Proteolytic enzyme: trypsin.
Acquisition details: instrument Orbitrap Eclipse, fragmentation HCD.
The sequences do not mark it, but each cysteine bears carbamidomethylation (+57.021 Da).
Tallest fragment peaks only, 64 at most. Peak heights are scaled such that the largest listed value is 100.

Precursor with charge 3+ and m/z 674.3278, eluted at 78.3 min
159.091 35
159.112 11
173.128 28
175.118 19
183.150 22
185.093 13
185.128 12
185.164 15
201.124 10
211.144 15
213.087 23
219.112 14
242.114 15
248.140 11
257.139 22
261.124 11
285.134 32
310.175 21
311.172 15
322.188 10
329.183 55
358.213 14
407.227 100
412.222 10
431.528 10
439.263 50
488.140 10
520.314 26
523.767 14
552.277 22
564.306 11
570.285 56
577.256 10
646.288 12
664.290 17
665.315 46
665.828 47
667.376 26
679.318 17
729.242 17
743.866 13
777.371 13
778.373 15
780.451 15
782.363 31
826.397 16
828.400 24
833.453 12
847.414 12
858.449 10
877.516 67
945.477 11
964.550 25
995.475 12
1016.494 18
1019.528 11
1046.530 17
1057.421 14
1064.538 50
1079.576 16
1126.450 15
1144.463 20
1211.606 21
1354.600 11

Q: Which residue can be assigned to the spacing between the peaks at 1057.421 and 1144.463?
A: The spacing comes out at 87.042. That corresponds to serine (S), residue mass 87.032.

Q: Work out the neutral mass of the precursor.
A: From (m/z − 1.00728) × 3 we get 2019.962 Da.

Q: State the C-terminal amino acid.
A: Lysine [K].

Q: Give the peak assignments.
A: 310.175 is y2 | 407.227 is y3 | 520.314 is y4 | 667.376 is y5 | 780.451 is y6 | 877.516 is y7 | 439.263 is y7++ | 964.550 is y8 | 1079.576 is y9 | 329.183 is b3 | 570.285 is b6 | 782.363 is b8 | 1057.421 is b10 | 1144.463 is b11 | 1354.600 is b13 | 311.172 is b3-H2O | 552.277 is b6-H2O | 1126.450 is b11-H2O | 847.414 is b16-H2O++ | 183.150 is PL-CO internal | 185.093 is SP internal | 211.144 is PL internal | 213.087 is PD internal | 242.114 is PGS internal | 261.124 is PY internal | 358.213 is PLF internal | 488.140 is PDCD internal

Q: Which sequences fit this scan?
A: KAEPGSPDCDSPLFLPYK (secure, 99%)

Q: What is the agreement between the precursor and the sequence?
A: From the calculated m/z, 674.3277, an error of +0.2 ppm follows.

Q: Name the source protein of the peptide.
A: Ribosome-binding protein 1 (I79_001876, G3GVX1), residues 731 to 748; it is shared, with other genes numbering 2.

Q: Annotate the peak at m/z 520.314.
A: The ion y4 accounts for m/z 520.314: the last 4 residues (LPYK), charge 1+.